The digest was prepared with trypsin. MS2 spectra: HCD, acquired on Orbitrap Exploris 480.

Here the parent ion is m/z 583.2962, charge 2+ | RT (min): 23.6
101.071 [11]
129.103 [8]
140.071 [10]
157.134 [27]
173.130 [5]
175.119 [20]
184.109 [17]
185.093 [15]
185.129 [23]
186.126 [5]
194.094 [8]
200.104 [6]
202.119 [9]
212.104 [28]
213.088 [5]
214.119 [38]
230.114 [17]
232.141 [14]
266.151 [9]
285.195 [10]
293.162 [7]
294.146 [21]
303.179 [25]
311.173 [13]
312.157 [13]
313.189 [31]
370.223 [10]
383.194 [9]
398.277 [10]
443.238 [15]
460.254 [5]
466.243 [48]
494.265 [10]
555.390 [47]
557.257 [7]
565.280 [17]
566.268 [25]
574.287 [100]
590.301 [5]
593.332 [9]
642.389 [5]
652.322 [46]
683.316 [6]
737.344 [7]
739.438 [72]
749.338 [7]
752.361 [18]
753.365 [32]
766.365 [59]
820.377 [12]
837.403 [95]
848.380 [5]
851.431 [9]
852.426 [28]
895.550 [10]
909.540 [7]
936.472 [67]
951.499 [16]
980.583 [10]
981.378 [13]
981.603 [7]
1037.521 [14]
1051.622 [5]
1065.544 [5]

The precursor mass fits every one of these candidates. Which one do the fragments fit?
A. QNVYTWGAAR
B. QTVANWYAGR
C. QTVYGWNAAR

B - QTVANWYAGR.

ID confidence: confident, 99%
Peak annotations:
m/z 101.07: a1
m/z 175.12: y1
m/z 202.12: a2
m/z 212.10: b2-H2O
m/z 213.09: b2-NH3
m/z 230.11: b2
m/z 232.14: y2
m/z 303.18: y3
m/z 311.17: b3-H2O
m/z 312.16: b3-NH3
m/z 383.19: b4-NH3
m/z 466.24: y4
m/z 574.29: parent-H2O++
m/z 652.32: y5
m/z 683.32: b6-NH3
m/z 749.34: y6-NH3
m/z 766.37: y6
m/z 820.38: y7-NH3
m/z 837.40: y7
m/z 936.47: y8
m/z 1037.52: y9
Probable co-eluting peptide: LAAGLPPEAVVK/2 at m/z 582.86, with b2 185.13, b4 313.19, y7 739.44, y9 909.54, y10 980.58, y11 1051.62